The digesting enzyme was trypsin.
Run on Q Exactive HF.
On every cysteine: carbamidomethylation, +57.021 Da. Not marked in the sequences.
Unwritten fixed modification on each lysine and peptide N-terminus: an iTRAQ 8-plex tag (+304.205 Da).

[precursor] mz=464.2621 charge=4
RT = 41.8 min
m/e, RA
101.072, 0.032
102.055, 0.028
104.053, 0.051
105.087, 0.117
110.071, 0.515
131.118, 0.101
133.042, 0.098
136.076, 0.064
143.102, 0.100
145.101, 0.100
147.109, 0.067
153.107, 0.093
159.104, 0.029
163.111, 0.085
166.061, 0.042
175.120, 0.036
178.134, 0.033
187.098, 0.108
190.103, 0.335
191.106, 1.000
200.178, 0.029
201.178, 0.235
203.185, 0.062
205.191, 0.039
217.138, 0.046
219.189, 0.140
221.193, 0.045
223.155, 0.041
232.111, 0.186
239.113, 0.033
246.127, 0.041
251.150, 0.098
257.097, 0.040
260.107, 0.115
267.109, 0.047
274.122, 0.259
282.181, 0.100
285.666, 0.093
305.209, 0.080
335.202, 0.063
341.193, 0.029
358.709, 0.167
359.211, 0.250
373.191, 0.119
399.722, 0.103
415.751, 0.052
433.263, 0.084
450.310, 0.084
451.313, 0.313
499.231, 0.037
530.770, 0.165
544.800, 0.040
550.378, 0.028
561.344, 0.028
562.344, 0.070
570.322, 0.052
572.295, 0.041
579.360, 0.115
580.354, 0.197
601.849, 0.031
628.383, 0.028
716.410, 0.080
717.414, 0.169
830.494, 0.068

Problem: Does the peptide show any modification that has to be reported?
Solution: No, none.

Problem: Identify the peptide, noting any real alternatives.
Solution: QHVEFDMLVK
Assignment confidence: confident
Other contenders: none

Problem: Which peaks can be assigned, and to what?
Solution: immonium H 110.071, y1 451.313, b6^2+ 530.770, b4^2+ 399.722, b2^2+ 285.666, b1 433.263, whole tag 305.209, b3^2+ 335.202, b2 570.322, immonium M 104.053, y2 550.378, immonium E 102.055